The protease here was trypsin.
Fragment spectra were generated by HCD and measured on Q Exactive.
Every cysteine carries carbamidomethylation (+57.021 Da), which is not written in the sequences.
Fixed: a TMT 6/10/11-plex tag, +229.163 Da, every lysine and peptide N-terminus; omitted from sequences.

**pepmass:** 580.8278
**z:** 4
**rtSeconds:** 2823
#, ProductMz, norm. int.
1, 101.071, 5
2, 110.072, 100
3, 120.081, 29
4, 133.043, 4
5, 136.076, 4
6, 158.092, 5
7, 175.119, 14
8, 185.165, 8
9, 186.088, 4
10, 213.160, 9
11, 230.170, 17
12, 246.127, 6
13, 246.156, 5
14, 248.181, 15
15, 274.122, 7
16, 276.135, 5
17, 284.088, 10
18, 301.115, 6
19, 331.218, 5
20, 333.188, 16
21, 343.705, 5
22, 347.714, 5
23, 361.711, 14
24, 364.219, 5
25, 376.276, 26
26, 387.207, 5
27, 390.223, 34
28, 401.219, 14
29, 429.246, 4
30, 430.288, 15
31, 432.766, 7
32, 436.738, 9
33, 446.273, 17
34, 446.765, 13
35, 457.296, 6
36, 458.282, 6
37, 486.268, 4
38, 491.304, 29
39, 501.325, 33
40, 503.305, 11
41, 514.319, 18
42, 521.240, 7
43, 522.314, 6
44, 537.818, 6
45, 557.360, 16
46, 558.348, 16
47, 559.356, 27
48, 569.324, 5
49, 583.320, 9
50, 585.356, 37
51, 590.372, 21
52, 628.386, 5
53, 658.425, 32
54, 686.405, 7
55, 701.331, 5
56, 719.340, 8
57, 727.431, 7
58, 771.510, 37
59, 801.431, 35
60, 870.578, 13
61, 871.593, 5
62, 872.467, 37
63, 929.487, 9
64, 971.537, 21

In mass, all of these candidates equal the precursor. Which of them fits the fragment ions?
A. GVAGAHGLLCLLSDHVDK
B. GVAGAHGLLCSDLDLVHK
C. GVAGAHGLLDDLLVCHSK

Candidate A: GVAGAHGLLCLLSDHVDK. b and y ion matches: 15 for A, 9 for B and 9 for C.

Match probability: 0.99
Labelled peaks: 110.07 (Imm-H); 133.04 (Imm-C(cam)); 230.17 (whole tag); 246.16 (y2²⁺); 361.71 (b6²⁺); 364.22 (y4²⁺); 376.28 (y1); 387.21 (int LLC); 390.22 (b7²⁺); 446.77 (b8²⁺); 457.30 (b3); 491.30 (y2); 503.31 (b9²⁺); 514.32 (b4); 557.36 (a5); 569.32 (y8-H2O²⁺); 583.32 (b10²⁺); 585.36 (b5); 590.37 (y3); 727.43 (y4); 929.49 (y6)